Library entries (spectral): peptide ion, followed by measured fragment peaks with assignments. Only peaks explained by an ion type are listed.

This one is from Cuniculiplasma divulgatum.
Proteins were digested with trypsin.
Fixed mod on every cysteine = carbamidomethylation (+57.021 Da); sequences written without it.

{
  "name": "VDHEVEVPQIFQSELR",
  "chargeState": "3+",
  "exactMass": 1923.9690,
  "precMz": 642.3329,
  "peak_list": [[1293.649, 5, "b11"], [1146.579, 19, "b10"], [1117.600, 63, "y9"], [1100.575, 12, "y9-NH3"], [1033.501, 34, "b9"], [1020.549, 12, "y8"], [1003.525, 7, "y8-NH3"], [905.439, 2, "b8"], [892.492, 52, "y7"], [808.388, 100, "b7"], [790.382, 3, "b7-H2O"], [779.406, 100, "y6"], [762.377, 1, "y6-NH3"], [709.316, 57, "b6"], [681.322, 2, "a6"], [632.338, 43, "y5"], [615.311, 4, "y5-NH3"], [614.325, 2, "y5-H2O"], [580.274, 15, "b5"], [504.277, 19, "y4"], [481.203, 17, "b4"], [453.217, 5, "b8++"], [417.243, 3, "y3"], [390.205, 7, "y6++"], [382.134, 1, "internal DHE"], [352.159, 7, "b3"], [339.201, 2, "internal PQI"], [288.201, 5, "y2"], [276.133, 2, "internal FQ"], [271.173, 1, "y2-NH3"], [175.117, 5, "y1"]]
}
Confidence: firm

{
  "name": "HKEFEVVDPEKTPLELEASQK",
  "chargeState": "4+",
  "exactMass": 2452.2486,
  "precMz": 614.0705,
  "peak_list": [[2453.257, 100, "p"], [1778.904, 3, "b15"], [1683.888, 6, "y15"], [1584.817, 16, "y14"], [1469.787, 22, "y13"], [1115.602, 3, "y10"], [1014.548, 11, "y9"], [984.484, 3, "b8"], [804.413, 3, "y7"], [770.382, 11, "b6"], [675.372, 3, "y6"], [671.318, 6, "b5"], [562.282, 3, "y5"], [456.245, 2, "internal PEKT"], [433.234, 2, "y4"], [377.191, 2, "b3-H2O"], [362.202, 1, "y3"], [340.185, 2, "internal PLE"], [266.159, 2, "b2"], [258.143, 1, "y2-NH3"]]
}
Confidence: firm